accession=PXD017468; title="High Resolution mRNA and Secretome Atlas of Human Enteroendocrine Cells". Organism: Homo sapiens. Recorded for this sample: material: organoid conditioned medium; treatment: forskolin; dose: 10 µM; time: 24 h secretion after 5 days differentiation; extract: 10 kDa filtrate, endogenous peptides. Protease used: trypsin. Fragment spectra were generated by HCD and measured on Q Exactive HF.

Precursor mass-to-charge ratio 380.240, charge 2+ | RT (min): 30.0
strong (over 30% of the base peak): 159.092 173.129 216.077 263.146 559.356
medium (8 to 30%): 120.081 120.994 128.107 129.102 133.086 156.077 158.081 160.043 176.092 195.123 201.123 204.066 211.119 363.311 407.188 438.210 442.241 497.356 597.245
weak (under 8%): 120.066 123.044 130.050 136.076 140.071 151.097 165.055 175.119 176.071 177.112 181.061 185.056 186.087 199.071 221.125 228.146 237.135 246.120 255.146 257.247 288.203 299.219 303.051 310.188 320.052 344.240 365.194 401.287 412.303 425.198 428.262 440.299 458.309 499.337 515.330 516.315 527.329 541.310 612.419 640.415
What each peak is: 120.07: y1, 559.36: y5, 201.12: b2, 428.26: b4, 527.33: b5, 640.42: b6, 173.13: a2, 499.34: a5, 612.42: a6, 440.30: internal IARV
Peptide matches:
- SIARVLT - 85%
Modified residues: none
Molecular formula: C33H62N10O10
Calculated mass: 758.4650 Da
Source protein: Large ribosomal subunit protein uL29 (RPL35, P42766)
Species: Homo sapiens
Cleavage: one end was not made by the enzyme
Residues whose order the peaks leave open: S1-I2, A3-R4